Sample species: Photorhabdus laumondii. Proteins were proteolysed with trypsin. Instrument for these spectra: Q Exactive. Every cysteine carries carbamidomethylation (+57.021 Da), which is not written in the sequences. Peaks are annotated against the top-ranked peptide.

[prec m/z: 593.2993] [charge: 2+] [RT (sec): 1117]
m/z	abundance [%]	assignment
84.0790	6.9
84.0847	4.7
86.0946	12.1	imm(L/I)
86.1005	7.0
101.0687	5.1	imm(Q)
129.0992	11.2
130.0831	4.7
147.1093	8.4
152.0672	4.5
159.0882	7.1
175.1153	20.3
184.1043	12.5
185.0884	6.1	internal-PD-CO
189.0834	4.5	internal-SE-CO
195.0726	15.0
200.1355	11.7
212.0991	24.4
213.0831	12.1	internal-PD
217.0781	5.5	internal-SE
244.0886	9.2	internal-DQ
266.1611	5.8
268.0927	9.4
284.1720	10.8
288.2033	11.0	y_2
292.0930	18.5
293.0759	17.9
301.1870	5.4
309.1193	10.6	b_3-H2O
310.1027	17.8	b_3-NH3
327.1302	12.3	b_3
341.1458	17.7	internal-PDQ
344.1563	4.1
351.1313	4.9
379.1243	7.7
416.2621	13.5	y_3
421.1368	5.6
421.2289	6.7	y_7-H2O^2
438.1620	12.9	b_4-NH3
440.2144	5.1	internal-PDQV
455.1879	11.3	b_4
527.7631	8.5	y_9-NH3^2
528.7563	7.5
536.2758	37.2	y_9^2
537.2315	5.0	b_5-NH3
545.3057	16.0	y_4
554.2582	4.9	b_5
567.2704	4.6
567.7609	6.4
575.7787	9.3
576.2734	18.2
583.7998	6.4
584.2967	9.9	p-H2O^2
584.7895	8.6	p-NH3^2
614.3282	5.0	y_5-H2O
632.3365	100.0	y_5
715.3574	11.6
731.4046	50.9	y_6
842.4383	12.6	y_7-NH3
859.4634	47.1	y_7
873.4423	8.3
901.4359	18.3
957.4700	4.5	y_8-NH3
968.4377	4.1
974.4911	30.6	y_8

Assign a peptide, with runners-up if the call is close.
- NPDQVSEQLR, probability 0.99

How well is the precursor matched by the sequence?
+4.6 ppm, based on a calculated m/z of 593.2966.

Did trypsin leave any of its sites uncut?
Zero.